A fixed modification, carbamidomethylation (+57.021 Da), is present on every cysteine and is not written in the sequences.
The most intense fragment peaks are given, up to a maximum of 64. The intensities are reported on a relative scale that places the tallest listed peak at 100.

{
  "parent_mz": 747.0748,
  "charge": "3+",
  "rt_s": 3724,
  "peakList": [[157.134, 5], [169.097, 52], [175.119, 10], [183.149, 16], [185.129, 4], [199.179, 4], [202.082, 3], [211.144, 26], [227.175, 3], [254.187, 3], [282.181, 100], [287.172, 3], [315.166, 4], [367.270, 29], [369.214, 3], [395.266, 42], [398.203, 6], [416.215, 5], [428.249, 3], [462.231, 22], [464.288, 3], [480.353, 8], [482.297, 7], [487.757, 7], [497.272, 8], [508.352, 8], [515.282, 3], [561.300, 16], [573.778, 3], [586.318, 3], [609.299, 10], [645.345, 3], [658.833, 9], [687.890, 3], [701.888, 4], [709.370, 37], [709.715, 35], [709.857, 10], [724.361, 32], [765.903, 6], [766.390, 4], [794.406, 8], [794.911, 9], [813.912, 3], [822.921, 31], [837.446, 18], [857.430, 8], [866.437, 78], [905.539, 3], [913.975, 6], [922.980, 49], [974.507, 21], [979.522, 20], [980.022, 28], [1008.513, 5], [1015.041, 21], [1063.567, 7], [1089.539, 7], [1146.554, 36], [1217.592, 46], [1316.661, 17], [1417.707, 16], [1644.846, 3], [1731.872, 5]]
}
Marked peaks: 175.119 = y1 +R; 462.231 = y4 +GTE; 561.300 = y5 +V; 724.361 = y6 +Y; 837.446 = y7 +L; 974.507 = y8 +H; 487.757 = y8(2+); 1089.539 = y9 +D; 1146.554 = y10 +G; 573.778 = y10(2+); 1217.592 = y11 +A; 609.299 = y11(2+); 1316.661 = y12 +V; 658.833 = y12(2+); 1417.707 = y13 +T; 765.903 = y14(2+) +L; 794.406 = y15(2+) +G; 1644.846 = y16 +G; 822.921 = y16(2+); 1731.872 = y17 +S; 866.437 = y17(2+); 922.980 = y18(2+) +L; 979.522 = y19(2+) +L; 1015.041 = y20(2+) +A; 1063.567 = y21(2+) +P; 709.370 = y21(3+); 211.144 = b2 +IP; 282.181 = b3 +A; 395.266 = b4 +L; 508.352 = b5 +L; 701.888 = b15(2+); 813.912 = y16-H2O(2+); 857.430 = y17-H2O(2+); 913.975 = y18-H2O(2+); 905.539 = b10-H2O; 183.149 = a2; 254.187 = a3; 367.270 = a4; 480.353 = a5; 157.134 = int AL-CO; 169.097 = int PA; 185.129 = int AL; 199.179 = int LL-CO; 202.082 = int SGG; 227.175 = int LL; 315.166 = int LSGG; 482.297 = int PALLS; 709.715 = y21(3+) iso1; 794.911 = y15(2+) iso1; 980.022 = y19(2+) iso1
ID: IPALLSGGLTVAGDHLYVGTER, 99%
Molecular formula: C100H163N27O31
Error: +0.8 ppm
Explained intensity: 94%
Bonds covered: 19 of 21
Protein match: Outer membrane protein assembly factor BamB (bamB, A0A6L9JJL6)
Location: 105-126

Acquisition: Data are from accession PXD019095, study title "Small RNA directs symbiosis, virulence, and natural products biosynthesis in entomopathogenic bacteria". The sample under study is from Photorhabdus laumondii. Proteolysis: trypsin. Data were collected on Q Exactive.